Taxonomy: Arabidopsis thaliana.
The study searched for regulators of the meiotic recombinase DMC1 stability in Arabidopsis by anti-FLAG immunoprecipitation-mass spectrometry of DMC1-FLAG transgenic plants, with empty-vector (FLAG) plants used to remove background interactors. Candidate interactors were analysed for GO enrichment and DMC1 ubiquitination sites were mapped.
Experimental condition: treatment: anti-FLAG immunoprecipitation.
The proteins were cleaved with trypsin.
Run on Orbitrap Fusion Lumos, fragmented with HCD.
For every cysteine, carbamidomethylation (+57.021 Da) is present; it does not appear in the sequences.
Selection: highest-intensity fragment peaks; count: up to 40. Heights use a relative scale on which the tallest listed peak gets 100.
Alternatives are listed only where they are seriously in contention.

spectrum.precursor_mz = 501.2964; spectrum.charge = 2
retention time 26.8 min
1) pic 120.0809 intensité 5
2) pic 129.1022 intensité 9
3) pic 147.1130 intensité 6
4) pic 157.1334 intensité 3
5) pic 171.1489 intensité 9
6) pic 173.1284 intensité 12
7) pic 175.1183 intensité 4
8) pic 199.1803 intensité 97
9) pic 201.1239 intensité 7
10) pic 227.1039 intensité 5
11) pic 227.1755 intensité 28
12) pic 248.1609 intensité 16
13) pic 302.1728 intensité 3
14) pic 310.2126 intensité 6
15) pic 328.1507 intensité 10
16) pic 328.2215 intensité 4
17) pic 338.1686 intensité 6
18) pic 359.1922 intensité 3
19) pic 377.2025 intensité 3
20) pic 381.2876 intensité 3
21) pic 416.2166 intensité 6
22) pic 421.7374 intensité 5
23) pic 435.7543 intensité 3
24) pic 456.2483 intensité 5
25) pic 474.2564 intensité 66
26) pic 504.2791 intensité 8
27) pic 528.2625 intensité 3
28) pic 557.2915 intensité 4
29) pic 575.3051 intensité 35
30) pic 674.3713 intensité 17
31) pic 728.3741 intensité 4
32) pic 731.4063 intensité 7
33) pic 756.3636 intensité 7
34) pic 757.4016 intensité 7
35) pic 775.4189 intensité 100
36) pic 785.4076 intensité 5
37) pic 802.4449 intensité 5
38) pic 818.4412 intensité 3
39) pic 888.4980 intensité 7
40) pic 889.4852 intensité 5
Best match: LITVTPETK
Conf.: 0.99
Lower-ranked matches: -
Modified residues: none; Precursor error: -2.2 ppm; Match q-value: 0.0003; Residues whose order the peaks leave open: none
Peak labels: y1-18 (129.1022), y1 (147.1130), int TV-28 (173.1284), a2 (199.1803), int TV (201.1239), int PE (227.1039), b2 (227.1755), y2 (248.1609), int TVT (302.1728), b3-18 (310.2126), int TPE (328.1507), b3 (328.2215), y3-18 (359.1922), y3 (377.2025), y8-18^2 (435.7543), y4-18 (456.2483), y4 (474.2564), y5-18 (557.2915), y5 (575.3051), y6 (674.3713), y7-18 (757.4016), y7 (775.4189), y8 (888.4980)